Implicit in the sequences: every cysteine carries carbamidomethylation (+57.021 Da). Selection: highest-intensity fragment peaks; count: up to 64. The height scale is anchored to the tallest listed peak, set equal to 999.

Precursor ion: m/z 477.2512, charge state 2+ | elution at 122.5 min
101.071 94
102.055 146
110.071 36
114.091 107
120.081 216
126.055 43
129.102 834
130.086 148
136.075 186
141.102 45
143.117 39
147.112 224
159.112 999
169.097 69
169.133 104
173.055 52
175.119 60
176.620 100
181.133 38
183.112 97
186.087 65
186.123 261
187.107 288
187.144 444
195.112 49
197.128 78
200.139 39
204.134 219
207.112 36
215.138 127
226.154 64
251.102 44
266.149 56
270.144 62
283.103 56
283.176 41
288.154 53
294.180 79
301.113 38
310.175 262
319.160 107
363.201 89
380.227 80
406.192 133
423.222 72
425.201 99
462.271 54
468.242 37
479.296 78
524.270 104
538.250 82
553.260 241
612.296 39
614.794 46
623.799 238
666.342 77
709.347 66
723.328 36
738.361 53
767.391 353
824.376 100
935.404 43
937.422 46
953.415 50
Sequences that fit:
  SVTIFSDGK (99%)
Molecular formula: C42H68N10O15; Calculated mass: 952.4866 Da; Precursor error: +1.3 ppm; Intensity explained: 49%; Bonds covered: 7 of 8; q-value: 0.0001; Protein: Actin-interacting protein 1 (Bm13695, A0A0K0IYL8); Position in protein: 435-443; Protein's organism: Brugia malayi; Order taken from the database: S1-V2
Ions assigned:
| m/z | ion |
|---|---|
| 120.081 | imm F |
| 129.102 | y1-H2O |
| 130.086 | y1-NH3 |
| 147.112 | y1 |
| 159.112 | a2 |
| 169.097 | b2-H2O |
| 187.107 | b2 |
| 204.134 | y2 |
| 270.144 | b3-H2O |
| 288.154 | b3 |
| 319.160 | y3 |
| 406.192 | y4 |
| 468.242 | precursor-H2O++ |
| 553.260 | y5 |
| 666.342 | y6 |
| 767.391 | y7 |
Another precursor seems to contribute: GKPPVENGQVDYK [z=3] - b2 186.123, b3 283.176, y2 310.175, b4 380.227, y3 425.201, b5 479.296, y4 524.270, y6 709.347

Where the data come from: The biological source of the sample is Brugia malayi. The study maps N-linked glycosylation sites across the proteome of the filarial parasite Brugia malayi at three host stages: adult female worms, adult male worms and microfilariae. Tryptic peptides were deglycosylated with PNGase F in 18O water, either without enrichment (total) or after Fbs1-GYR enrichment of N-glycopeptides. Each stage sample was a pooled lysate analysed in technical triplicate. Worm lysis in SDS/DTT, FASP trypsin digestion, optional Fbs1-GYR N-glycopeptide enrichment, PNGase F deglycosylation in 18O water; nanoLC C18 (Aurora 25 cm) 180 min gradient, Q Exactive, top-10 stepped-energy HCD, technical triplicates. Experimental condition: material: whole worms; time: adult male; treatment: PNGase F deglycosylation in 18O water; extract: total tryptic peptides (no enrichment). Proteolysis: trypsin. The peptides were measured on Q Exactive.